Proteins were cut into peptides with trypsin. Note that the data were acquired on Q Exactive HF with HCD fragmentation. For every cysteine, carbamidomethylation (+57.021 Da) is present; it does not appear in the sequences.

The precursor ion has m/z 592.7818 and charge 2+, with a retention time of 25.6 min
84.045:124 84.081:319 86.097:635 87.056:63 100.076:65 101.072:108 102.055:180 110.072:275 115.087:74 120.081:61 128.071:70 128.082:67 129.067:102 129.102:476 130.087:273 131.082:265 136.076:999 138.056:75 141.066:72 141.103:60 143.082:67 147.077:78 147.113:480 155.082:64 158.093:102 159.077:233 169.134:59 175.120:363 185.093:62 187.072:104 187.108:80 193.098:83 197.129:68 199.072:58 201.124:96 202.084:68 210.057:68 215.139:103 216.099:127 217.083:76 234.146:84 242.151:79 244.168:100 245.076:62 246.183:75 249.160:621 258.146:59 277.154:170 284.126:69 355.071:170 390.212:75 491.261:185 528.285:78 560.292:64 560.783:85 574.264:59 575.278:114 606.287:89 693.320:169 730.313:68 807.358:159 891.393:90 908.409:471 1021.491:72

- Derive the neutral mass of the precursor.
  First m/z − 1.00728, then × 2: 1183.549 Da.

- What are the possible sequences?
  YLTNSDTTNR
Estimated confidence: 99%
Not ruled out: none

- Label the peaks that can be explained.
  imm(L/I) (86.097), imm(N) (87.056), imm(Y) (136.076), y1-NH3 (158.093), y1 (175.120), int LT-H2O (197.129), int DT-H2O (199.072), int NS (202.084), int LT (215.139), int TN (216.099), int DT (217.083), a2 (249.160), b2 (277.154), y3 (390.212), y4 (491.261), y5 (606.287), y6 (693.320), y7 (807.358), y8-NH3 (891.393), y8 (908.409), y9 (1021.491)

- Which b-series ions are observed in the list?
  b2.